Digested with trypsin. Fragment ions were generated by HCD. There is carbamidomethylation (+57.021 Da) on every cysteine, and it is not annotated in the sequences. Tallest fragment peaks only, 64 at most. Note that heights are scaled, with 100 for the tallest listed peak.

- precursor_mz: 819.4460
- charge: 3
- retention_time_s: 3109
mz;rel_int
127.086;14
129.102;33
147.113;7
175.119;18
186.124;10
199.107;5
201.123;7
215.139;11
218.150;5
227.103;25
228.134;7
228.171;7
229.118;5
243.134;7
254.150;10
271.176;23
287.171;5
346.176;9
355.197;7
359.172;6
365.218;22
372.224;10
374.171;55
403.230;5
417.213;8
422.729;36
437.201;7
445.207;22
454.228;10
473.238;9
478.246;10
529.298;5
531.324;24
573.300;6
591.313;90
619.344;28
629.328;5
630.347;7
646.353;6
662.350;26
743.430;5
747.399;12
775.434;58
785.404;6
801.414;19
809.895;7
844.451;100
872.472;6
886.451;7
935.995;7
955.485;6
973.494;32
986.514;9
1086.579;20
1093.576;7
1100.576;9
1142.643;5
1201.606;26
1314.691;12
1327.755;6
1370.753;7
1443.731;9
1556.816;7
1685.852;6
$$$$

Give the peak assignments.
127.09 (b2-H2O++), 175.12 (y1), 186.12 (int. GK), 199.11 (int. PT), 201.12 (int. ID-CO), 215.14 (int. TL), 227.10 (int. EP), 228.17 (int. KV), 229.12 (int. ID), 243.13 (int. EI), 254.15 (b2-NH3), 271.18 (b2), 287.17 (int. TGK), 355.20 (b3-NH3), 372.22 (b3), 403.23 (y3), 422.73 (y7++), 478.25 (y8-H2O++), 531.32 (y4), 629.33 (y5-NH3), 646.35 (y5), 747.40 (y6), 844.45 (y7), 936.00 (y16++), 955.49 (y8-H2O), 973.49 (y8), 986.51 (y17++), 1086.58 (y9), 1093.58 (y19++), 1142.64 (b10), 1201.61 (y10), 1314.69 (y11), 1370.75 (b12), 1443.73 (y12), 1556.82 (y13), 1685.85 (y14)

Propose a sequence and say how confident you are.
  [Carbamyl]-VKTLTGKEIEIDIEPTDKVER 99%

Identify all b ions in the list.
b2, b3, b10 and b12.

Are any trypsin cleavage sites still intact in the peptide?
Total missed: 3 (after K2, K7 and K18).

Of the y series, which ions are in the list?
y1, y3, y4, y5, y6, y7, y8, y9, y10, y11, y12, y13, y14, y16, y17 and y19.

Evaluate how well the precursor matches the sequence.
The expected m/z is 819.4463, making the error -0.3 ppm.